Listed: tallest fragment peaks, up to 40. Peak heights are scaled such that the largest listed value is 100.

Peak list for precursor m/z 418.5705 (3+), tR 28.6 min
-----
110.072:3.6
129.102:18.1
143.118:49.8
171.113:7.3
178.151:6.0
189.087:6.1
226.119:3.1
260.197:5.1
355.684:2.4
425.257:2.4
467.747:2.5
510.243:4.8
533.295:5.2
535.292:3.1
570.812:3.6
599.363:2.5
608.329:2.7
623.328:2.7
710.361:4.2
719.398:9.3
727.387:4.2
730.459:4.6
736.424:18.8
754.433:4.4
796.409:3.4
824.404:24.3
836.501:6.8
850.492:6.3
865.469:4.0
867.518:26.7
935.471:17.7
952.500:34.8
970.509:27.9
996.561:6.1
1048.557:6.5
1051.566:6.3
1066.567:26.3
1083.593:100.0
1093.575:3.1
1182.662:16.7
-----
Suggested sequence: AVSEHRLSNKL
Reliability: almost certain
Formula: C53H92N18O17
Precursor error: +0.7 ppm
Intensity explained: 54%
Cleavages seen: 6 of 10
Source protein: Prostate tumor-overexpressed gene 1 protein (PTOV1, Q86YD1)
Protein positions: 82-92
Precursor neutral mass: 1252.690 Da
Assigned peaks:
m/z 1083.593: y(9)
m/z 143.118: a(2)
m/z 867.518: y(7)
m/z 1066.567: y(9)-NH3
m/z 1182.662: y(10)
m/z 171.113: b(2)
m/z 850.492: y(7)-NH3
m/z 996.561: y(8)
m/z 533.295: y(9)-H2O^2
m/z 260.197: y(2)
m/z 510.243: int SEHR
m/z 730.459: y(6)
m/z 110.072: H immonium
m/z 425.257: y(7)-H2O^2

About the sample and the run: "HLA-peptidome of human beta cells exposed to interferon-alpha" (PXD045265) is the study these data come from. organism=Homo sapiens. Experimental condition: strain: ECN90 beta-cell line; material: pancreatic beta cells; treatment: interferon-alpha; fraction: even HPLC fractions pool. The spectra come from peptides that were not subjected to protease digestion. Measurements were performed with Q Exactive HF as the instrument.